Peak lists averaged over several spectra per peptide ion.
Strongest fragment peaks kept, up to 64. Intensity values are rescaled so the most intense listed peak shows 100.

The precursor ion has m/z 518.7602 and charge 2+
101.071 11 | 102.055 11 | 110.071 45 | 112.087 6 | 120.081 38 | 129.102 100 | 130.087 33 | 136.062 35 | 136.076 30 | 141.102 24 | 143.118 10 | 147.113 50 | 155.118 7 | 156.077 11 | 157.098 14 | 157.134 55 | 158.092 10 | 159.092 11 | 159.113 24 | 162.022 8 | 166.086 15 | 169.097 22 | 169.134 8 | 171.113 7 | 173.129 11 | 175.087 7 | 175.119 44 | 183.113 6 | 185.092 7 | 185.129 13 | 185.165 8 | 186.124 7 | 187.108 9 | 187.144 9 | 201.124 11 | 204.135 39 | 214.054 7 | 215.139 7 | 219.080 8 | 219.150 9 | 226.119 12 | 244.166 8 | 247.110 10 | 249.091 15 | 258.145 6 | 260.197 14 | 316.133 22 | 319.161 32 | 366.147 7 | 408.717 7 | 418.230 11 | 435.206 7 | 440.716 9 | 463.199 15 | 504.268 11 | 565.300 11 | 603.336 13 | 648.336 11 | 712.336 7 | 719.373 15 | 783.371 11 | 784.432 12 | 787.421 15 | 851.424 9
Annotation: 147.113 = y1 +K; 204.135 = y2 +G; 319.161 = y3 +N[Deamidated]; 418.230 = y4 +V; 565.300 = y5 +F; 712.336 = y6 +M[Oxidation]; 783.371 = y7 +A; 440.716 = y8^2 +P; 157.098 = b2 +GV; 130.087 = y1-17; 186.124 = y2-18; 187.108 = y2-17; 648.336 = y6-64; 719.373 = y7-64; 408.717 = y8-64^2; 129.102 = a2; 316.133 = int(PAM[Oxidation]); 366.147 = int(AM[Oxidation]F); 463.199 = int(PAM[Oxidation]F); 120.081 = imm(F)
Suggested sequence: GVPAM[Oxidation]FVN[Deamidated]GK
Match confidence: 99%
Matched intensity: 42%
Residues the ladder does not order: G1-V2

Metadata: Source organism: Escherichia coli. Tandem mass spectra were obtained by HCD.